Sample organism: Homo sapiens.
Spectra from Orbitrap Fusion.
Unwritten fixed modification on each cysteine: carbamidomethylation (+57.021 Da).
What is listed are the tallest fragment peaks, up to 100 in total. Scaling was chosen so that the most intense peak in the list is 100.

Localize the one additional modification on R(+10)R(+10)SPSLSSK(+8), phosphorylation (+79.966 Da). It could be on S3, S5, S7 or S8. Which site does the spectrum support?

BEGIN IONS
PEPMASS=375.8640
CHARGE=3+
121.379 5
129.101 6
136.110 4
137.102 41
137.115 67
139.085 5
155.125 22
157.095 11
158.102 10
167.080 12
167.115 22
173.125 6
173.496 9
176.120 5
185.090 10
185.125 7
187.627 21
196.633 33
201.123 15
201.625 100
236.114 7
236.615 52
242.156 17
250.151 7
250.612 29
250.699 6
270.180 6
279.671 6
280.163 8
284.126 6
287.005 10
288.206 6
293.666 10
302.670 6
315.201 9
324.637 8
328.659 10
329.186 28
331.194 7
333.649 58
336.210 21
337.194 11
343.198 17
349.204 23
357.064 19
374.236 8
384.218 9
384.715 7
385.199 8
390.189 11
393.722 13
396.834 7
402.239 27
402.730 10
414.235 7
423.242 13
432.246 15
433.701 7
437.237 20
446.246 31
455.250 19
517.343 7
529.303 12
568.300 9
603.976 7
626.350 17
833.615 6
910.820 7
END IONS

R(+10)R(+10)S(ph)PSLSSK(+8), with S3 as the site. Localization to S3 is in line with b3^2 at 250.612, y5 at 529.303 and y6 at 626.350; localization to S5 is not. With the modification on S3 there is a fit to b3^2 at 250.612, y3 at 329.186 and y6 at 626.350; with it on S7 there is not. A fit to y2 at 242.156, b3^2 at 250.612 and y3 at 329.186 is obtained with S3 and not with S8.

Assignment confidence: confident
Ion assignments: 201.625 (b3-98^2); 137.115 (y1-18); 333.649 (b5-18^2); 250.612 (b3^2); 329.186 (y3); 402.239 (b3-98); 155.125 (y1); 167.115 (b2^2); 437.237 (b8-98^2); 343.198 (prec-98^3); 242.156 (y2); 626.350 (y6); 393.722 (b7-98^2); 529.303 (y5); 390.189 (b6-18^2); 293.666 (b5-98^2); 385.199 (int. PSLS); 433.701 (b7-18^2); 250.151 (b4-98^2)